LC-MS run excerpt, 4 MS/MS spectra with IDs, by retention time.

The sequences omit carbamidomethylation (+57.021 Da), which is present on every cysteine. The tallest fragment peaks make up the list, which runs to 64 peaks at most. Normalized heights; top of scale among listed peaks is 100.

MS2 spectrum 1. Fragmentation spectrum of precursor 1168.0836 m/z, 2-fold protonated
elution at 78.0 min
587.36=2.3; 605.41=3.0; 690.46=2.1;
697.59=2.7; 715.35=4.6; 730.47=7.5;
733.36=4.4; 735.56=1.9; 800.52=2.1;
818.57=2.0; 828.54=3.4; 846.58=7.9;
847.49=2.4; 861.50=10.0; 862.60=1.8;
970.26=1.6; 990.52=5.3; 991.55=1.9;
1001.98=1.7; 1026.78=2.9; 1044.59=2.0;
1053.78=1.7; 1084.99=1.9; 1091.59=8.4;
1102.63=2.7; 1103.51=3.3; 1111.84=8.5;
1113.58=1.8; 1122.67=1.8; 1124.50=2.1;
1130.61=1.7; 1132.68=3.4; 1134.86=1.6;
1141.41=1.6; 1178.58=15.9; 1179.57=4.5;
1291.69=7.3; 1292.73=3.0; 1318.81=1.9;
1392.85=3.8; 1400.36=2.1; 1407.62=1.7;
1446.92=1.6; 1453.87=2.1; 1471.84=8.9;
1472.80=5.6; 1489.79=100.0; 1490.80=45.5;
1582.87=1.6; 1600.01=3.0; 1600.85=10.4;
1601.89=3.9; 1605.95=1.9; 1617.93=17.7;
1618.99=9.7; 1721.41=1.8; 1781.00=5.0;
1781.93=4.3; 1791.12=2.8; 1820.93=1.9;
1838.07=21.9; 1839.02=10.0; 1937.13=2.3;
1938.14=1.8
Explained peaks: 690.46 a7 | 730.47 y6 | 800.52 y14-H2O(2+) | 828.54 b8-H2O | 846.58 b8 | 847.49 b8 M+1 | 861.50 y7 | 862.60 y7 M+1 | 990.52 y8 | 991.55 y8 M+1 | 1044.59 b10 | 1091.59 y9 | 1102.63 y20-H2O(2+) | 1111.84 y20(2+) | 1178.58 y10 | 1179.57 y10 M+1 | 1291.69 y11 | 1292.73 y11 M+1 | 1392.85 y12 | 1471.84 y13-H2O | 1489.79 y13 | 1490.80 y13 M+1 | 1600.85 y14-NH3 | 1601.89 y14-NH3 M+1 | 1605.95 b15 | 1617.93 y14 | 1618.99 y14 M+1 | 1781.00 y15 | 1781.93 y15 M+1 | 1791.12 b17 | 1838.07 y16 | 1839.02 y16 M+1 | 1937.13 y17 | 1938.14 y17 M+1
Likeliest peptide: IPSTVGYQPTLSTEMGQLQER (firm, 99%)
Modified residues: none | Backbone bonds with an ion: 14 of 20 | Order not fixed by the main ion series: P2-T4, G16-Q17, L18-R21

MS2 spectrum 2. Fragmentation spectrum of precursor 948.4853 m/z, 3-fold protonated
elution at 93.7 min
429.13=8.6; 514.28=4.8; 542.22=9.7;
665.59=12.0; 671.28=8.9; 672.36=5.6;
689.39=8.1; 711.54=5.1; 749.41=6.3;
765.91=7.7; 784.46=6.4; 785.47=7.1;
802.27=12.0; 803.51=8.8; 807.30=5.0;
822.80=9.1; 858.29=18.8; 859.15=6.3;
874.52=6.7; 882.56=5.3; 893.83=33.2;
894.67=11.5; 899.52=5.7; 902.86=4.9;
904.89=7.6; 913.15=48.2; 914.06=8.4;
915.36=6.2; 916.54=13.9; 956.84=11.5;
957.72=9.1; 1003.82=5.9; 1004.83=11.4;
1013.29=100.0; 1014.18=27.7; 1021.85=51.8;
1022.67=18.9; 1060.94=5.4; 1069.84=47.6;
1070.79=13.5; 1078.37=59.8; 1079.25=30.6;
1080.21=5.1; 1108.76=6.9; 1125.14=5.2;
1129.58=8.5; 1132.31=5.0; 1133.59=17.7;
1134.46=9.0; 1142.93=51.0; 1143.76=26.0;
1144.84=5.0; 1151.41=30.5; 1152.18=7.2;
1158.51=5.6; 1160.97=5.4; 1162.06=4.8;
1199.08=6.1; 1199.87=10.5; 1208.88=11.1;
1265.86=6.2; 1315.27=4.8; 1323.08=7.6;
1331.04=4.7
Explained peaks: 429.13 b4-H2O | 542.22 b5-H2O | 665.59 y12(2+) | 671.28 b6-H2O | 689.39 b6 | 784.46 b7-H2O | 802.27 b7 | 822.80 y15(2+) | 858.29 y16(2+) | 893.83 y17(2+) | 1021.85 y19(2+) | 1078.37 y20(2+) | 1129.58 b10 | 1133.59 y21-H2O(2+) | 1142.93 y21(2+) | 1199.08 y22(2+)
Likeliest peptide: ESDDLEIQQAANSIGIETNKLDQIAK (good, 90%)
Modified residues: none | Backbone bonds with an ion: 8 of 25 | Order not fixed by the main ion series: E1-D4, N12-I14, G15-K26

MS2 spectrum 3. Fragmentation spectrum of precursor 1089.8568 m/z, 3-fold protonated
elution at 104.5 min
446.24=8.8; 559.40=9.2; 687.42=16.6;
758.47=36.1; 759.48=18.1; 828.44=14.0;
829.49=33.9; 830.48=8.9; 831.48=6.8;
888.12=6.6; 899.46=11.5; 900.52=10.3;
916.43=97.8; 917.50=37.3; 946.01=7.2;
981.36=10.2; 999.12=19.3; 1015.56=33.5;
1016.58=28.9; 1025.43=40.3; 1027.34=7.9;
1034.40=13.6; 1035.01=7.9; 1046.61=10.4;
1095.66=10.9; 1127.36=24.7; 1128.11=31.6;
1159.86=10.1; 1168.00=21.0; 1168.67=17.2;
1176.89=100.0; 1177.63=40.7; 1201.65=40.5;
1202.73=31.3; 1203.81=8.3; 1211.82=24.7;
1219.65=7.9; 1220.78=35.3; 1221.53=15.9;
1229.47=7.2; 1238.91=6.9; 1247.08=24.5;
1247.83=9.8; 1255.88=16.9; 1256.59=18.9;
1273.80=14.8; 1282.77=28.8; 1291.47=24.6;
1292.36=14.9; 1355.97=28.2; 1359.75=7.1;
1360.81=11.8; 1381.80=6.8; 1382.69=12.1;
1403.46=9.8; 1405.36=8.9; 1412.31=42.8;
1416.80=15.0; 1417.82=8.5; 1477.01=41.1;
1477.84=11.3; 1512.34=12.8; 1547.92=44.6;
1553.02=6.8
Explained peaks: 446.24 y4 | 559.40 y5 | 687.42 y6 | 758.47 y7 | 759.48 y7 M+1 | 828.44 b8 | 829.49 y8 | 830.48 y8 M+1 | 899.46 b9 | 916.43 y9 | 917.50 y9 M+1 | 946.01 b19-H2O(2+) | 1015.56 y10 | 1034.40 b21(2+) | 1046.61 b10 | 1127.36 b22(2+) | 1168.00 b23-NH3(2+) or b23-H2O(2+) | 1176.89 b23(2+) | 1201.65 y11 | 1202.73 y11 M+1 | 1220.78 y24(2+) | 1255.88 b25(2+) | 1291.47 b26(2+) | 1359.75 y13 | 1416.80 y14 | 1417.82 y14 M+1
Likeliest peptide: DAHSGNFVAFGDYGLQATGSAWVSAAQIEAAR (firm, 99%)
Modified residues: none | Backbone bonds with an ion: 13 of 31 | Order not fixed by the main ion series: D1-V8, G11-T18, S20-A21, E29-R32

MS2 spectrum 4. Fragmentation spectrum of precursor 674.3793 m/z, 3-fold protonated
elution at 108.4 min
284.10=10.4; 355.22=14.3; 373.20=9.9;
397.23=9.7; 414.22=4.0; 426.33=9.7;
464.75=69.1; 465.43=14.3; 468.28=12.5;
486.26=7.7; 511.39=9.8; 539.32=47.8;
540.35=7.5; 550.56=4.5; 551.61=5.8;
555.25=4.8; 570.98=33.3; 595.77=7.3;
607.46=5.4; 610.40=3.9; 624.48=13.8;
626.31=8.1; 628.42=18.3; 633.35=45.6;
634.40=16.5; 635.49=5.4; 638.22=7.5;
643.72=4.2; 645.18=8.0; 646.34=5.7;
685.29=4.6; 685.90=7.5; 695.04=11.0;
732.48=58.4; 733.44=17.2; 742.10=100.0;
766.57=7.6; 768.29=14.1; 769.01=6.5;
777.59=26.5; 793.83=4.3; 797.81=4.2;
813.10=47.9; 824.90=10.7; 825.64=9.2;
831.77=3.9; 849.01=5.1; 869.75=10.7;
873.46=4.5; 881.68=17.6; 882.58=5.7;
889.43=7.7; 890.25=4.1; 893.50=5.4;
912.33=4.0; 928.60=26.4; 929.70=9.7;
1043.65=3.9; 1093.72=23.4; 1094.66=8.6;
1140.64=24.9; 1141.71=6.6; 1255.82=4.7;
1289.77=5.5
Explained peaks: 284.10 b3 | 355.22 y3-H2O | 373.20 y3 | 397.23 b4 | 464.75 y8(2+) | 468.28 b5 | 486.26 y4 | 511.39 a6 | 539.32 b6 | 540.35 b6 M+1 | 570.98 y10(2+) | 595.77 b12(2+) | 624.48 a7 | 628.42 y11(2+) | 633.35 y5 | 685.29 y12(2+) | 695.04 b14(2+) | 732.48 y6 | 733.44 y6 M+1 | 742.10 y13(2+) | 766.57 b8 | 768.29 b15(2+) or y14-H2O(2+) | 777.59 y14(2+) | 813.10 y15(2+) | 824.90 b16(2+) | 869.75 y16(2+) | 889.43 b17(2+) | 928.60 y8 | 929.70 y8 M+1 | 1043.65 y9 | 1093.72 b11 | 1094.66 b11 M+1 | 1140.64 y10 | 1141.71 y10 M+1 | 1289.77 b13
Likeliest peptide: GLLIAAINDPDPVVFLEPK (firm, 99%)
Modified residues: none | Backbone bonds with an ion: 15 of 18 | Order not fixed by the main ion series: G1-L3, P18-K19

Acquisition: Species listed for the study: Mesomycoplasma hyopneumoniae 232 and Mycoplasma feriruminatoris. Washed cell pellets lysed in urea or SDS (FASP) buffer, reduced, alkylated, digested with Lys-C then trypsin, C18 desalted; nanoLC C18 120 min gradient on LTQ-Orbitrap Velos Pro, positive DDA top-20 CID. Sample conditions: strain: 232; material: cells; medium: Hayflick medium without glucose with 0.5% sodium pyruvate; time: 48 h growth. The digestion used trypsin. Spectra from LTQ Orbitrap Velos, fragmentation method CID. Fragment masses are of low resolution, good to about 0.5 m/z.